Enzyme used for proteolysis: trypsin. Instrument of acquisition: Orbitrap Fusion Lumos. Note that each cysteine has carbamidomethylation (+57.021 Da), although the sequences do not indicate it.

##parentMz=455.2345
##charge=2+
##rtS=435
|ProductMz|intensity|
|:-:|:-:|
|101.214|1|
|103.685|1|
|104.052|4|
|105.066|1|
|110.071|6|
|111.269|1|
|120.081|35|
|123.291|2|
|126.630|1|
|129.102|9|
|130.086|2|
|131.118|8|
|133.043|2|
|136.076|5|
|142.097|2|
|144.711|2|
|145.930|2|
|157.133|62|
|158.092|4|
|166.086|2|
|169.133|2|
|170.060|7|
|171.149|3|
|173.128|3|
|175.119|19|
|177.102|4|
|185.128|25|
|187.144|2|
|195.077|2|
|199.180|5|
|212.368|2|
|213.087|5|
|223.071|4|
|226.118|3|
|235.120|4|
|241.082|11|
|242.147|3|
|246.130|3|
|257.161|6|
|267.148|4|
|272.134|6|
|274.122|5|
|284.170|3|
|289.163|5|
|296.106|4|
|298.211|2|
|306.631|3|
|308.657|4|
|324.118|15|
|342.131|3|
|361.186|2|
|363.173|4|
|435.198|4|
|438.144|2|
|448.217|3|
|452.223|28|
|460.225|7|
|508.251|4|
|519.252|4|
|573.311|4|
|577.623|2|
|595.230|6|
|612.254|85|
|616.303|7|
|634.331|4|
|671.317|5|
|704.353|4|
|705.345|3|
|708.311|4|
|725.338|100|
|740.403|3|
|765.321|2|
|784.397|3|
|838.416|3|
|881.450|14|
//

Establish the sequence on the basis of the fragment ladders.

The uncharged mass of the precursor at m/z 455.2345 (2+) is 908.454 Da.

y ladder (C-terminus first), start = water + proton (19.018):
y1 175.119: +156.101 = R
y2 289.163: +114.044 = N
y3 452.223: +163.060 = Y
y4 612.254: +160.031 = C(+57.02)
y5 725.338: +113.084 = L/I
y6 838.416: +113.078 = L/I
Last y ion to whole peptide (MH+): 71.05 = A

b ladder as read from the N-terminus, with a proton (1.007) as the base:
b2 185.128: +184.121 = possibly A + L/I
b3 298.211: +113.083 = L/I

Peptide: ALLCYNR | calculated mass: 908.454 Da. These steps cannot tell L from I.

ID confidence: 99%
Ions assigned: immonium C(cam) (133.043) | immonium Y (136.076) | a2 (157.133) | y1-NH3 (158.092) | y1 (175.119) | b2 (185.128) | y2-NH3 (272.134) | LC internal (274.122) | y2 (289.163) | b3 (298.211) | y4^2 (306.631) | y5^2 (363.173) | y3-NH3 (435.198) | CYN internal (438.144) | y3 (452.223) | y4-NH3 (595.230) | y4 (612.254) | y5-NH3 (708.311) | y5 (725.338) | y6 (838.416)